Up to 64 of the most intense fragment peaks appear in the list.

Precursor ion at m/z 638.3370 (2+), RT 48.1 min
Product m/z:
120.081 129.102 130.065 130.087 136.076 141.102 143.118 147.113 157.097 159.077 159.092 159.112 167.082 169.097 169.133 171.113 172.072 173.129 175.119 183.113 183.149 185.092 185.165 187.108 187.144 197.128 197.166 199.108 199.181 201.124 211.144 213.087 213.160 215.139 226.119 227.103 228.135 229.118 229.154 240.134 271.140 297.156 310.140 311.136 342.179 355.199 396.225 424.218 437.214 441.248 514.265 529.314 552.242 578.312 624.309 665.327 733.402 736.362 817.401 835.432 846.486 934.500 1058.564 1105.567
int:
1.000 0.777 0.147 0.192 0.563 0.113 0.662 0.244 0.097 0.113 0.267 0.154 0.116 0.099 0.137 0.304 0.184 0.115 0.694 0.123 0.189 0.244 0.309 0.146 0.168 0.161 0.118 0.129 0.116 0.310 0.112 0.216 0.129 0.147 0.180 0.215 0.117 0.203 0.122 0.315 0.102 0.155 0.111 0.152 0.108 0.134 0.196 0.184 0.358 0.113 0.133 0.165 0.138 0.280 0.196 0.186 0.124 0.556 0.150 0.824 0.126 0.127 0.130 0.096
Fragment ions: imm. F (120.081); y7 (835.432); y1 (175.119); a2 (143.118); y6 (736.362); y3 (437.214); b2 (171.113); y5 (665.327); b5-NH3 (424.218); y4 (552.242); y8 (934.500); b3 (228.135); b5 (441.248); b4 (342.179); int GNV (271.140); y10 (1105.567)
Sequence: GLGNVVALDFDR
Assignment confidence: 99%
Calculated monoisotopic mass: 1274.6619 Da
Mass error: -1.9 ppm
Explained intensity: 38%
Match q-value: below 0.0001
Protein: Low-density lipoprotein receptor-related protein 2 (Lrp2, A2ARV4)
Residues: 3227-3238
Taxon: Mus musculus
Observed mass: 1274.659 Da
Order not shown by the fragments: G1-L2, F10-D11

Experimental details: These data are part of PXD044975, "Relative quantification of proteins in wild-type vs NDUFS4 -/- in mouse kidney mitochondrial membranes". Sample organism: Mus musculus. The study examines how loss of complex I subunit NDUFS4, in a mouse model of Leigh syndrome, affects complex I structure, assembly and function. This dataset gives label-free relative quantification of proteins in kidney mitochondrial membranes from wild-type and ndufs4 knockout littermates, with repeated injections of one sample per genotype. Kidney mitochondrial membranes (20 µg) digested with trypsin in 0.5% deoxycholate for 48 h; deoxycholate removed by ethyl acetate extraction; nano C18 reverse-phase LC, 84 min gradient; Q Exactive Plus, HCD top-10 DDA, label-free. Protein cleavage by trypsin. Fragmentation type: HCD.